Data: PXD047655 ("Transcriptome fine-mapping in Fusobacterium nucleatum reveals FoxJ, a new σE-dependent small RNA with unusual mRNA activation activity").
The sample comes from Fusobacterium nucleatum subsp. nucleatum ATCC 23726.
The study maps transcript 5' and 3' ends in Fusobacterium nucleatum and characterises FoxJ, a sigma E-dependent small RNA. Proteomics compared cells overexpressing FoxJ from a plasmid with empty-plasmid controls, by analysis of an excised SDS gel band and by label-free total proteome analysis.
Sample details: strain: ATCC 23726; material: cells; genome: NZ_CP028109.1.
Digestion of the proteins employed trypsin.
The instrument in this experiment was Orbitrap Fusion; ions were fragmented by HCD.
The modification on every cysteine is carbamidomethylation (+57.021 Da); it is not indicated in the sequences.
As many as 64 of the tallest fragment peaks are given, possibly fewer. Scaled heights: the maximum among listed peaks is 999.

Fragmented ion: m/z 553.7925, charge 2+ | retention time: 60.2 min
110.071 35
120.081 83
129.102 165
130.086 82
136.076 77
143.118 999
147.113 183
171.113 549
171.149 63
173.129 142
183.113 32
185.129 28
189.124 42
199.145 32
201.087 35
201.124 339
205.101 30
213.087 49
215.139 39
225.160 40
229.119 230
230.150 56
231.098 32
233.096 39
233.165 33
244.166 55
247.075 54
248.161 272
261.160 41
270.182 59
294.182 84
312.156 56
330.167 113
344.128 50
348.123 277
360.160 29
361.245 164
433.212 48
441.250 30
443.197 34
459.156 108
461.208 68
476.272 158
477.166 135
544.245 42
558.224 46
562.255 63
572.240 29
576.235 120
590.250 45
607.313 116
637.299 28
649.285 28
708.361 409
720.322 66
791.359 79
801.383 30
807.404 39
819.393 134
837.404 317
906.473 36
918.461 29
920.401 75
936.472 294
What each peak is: 147.11 y1 +K, 248.16 y2 +T, 361.25 y3 +I, 476.27 y4 +D, 607.31 y5 +M, 708.36 y6 +T, 837.40 y7 +E, 936.47 y8 +V, 171.11 b2 +AV, 270.18 b3 +V, 129.10 y1-H2O, 130.09 y1-NH3, 230.15 y2-H2O, 819.39 y7-H2O, 918.46 y8-H2O, 143.12 a2, 171.15 int. VV-CO, 199.15 int. VV, 201.12 int. VE-CO, 205.10 int. TM-CO, 213.09 int. ET-H2O, 215.14 int. IT, 229.12 int. VE, 231.10 int. ET, 233.10 int. TM, 247.08 int. MD, 312.16 int. VET-H2O, 330.17 int. VET, 348.12 int. TMD, 360.16 int. MDI, 461.21 int. VETM, 477.17 int. ETMD
Shortlist: {"AVVETMDITK": "near certain, 99%"}
Modifications: none
Chemical formula: C47H83N11O17S
Calculated monoisotopic mass: 1105.5689 Da
Share of listed intensity explained: 76%
Bonds covered: 8 of 9
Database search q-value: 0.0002
Protein match: Glycogen synthase (glgA, Q8RF65)
Position in protein: 115-124
Protein's organism: Fusobacterium nucleatum